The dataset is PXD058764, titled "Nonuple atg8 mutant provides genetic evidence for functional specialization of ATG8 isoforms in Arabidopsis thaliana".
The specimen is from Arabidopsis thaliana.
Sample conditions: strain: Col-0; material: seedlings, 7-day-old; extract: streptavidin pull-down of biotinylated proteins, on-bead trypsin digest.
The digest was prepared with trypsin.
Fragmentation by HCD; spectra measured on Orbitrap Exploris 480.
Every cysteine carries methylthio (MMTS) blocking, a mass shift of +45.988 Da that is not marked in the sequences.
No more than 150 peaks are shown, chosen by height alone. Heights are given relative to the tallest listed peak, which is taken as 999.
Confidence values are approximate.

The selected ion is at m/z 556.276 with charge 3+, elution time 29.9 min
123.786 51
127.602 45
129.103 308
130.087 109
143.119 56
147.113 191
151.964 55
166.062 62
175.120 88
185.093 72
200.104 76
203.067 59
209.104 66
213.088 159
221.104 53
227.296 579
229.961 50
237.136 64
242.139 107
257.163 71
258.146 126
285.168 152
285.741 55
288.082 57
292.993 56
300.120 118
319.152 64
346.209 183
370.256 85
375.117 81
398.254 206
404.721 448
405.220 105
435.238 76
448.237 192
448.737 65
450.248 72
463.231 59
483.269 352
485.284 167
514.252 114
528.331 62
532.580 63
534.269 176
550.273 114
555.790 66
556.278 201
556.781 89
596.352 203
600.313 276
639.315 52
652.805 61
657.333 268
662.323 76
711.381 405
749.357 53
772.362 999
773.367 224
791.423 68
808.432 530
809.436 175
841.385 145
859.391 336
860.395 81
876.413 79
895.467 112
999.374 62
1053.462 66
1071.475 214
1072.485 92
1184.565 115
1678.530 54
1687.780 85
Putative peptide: RQLSN(deam)GDSPDIHAQK
Confidence: near certain
PTMs: deamidation on N5 | Intensity explained: 79% | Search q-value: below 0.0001 | Precursor neutral mass: 1665.806 Da | Order taken from the database: R1-Q2, A13-Q14
Interpreted peaks:
129.103,y1-H2O
130.087,y1-NH3
147.113,y1
185.093,int(SP)
200.104,int(AQ)
203.067,int(SN(deam))
209.104,int(HA)
213.088,int(PD)
242.139,y4²⁺
257.163,y2-H2O
258.146,y2-NH3
285.168,b2
288.082,int(N(deam)GD)
300.120,int(DSP)
346.209,y3
370.256,a3
375.117,int(SN(deam)GD)
398.254,b3
404.721,y7²⁺
405.220,y7²⁺+i
448.237,y8²⁺
448.737,y8²⁺+i
450.248,int(IHAQ)
463.231,int(PDIH)
483.269,y4
485.284,b4
534.269,int(PDIHA)
550.273,p-H2O³⁺
556.278,p³⁺
596.352,y5
600.313,b5
652.805,b12-NH3²⁺
657.333,b6
711.381,y6
772.362,b7
773.367,b7+i
808.432,y7
809.436,y7+i
841.385,b8-H2O
859.391,b8
860.395,b8+i
895.467,y8
1053.462,b10-H2O
1071.475,b10
1072.485,b10+i
1184.565,b11